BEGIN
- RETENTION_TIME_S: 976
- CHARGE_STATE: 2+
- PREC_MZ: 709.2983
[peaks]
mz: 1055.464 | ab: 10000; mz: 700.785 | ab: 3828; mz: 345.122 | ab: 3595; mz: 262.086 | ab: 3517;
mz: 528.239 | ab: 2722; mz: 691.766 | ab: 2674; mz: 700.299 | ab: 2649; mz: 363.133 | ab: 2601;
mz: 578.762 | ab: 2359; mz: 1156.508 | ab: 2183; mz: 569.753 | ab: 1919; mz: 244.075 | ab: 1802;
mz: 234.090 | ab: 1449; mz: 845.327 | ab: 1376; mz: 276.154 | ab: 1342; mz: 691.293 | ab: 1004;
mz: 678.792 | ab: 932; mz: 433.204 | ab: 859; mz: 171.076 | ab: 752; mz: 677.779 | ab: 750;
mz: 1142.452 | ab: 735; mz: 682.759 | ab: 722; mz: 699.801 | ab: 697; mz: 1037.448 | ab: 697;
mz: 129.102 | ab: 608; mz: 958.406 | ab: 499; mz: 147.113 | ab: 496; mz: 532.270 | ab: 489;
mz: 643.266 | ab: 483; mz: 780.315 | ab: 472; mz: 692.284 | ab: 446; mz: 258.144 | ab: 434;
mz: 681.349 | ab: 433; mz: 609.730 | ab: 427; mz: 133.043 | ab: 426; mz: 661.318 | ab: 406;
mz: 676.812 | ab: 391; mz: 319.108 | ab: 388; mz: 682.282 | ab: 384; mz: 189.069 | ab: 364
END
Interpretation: C[Carbamidomethyl]TTPLSDDHDEK
Probability: 99%
Modified residues: carbamidomethylation on C1 | Precursor error: -0.5 ppm | Matched intensity: 78%
Fragment matches: 1055.464 [y9]; 700.785 [precursor-NH3++]; 345.122 [b3-H2O]; 262.086 [b2]; 528.239 [y4]; 700.299 [precursor-H2O++]; 363.133 [b3]; 578.762 [y10++]; 1156.508 [y10]; 569.753 [y10-H2O++]; 244.075 [b2-H2O]; 234.090 [a2]; 845.327 [y7]; 276.154 [y2]; 1142.452 [b10]; 1037.448 [y9-H2O]; 129.102 [y1-H2O]; 958.406 [y8]; 147.113 [y1]; 643.266 [y5]; 258.144 [y2-H2O]; 133.043 [a1]

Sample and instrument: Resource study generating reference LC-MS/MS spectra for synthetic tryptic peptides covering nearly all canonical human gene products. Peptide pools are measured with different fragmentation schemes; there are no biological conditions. The sample: run type: standard. Acquired with HCD fragmentation. Source: synthetic peptides.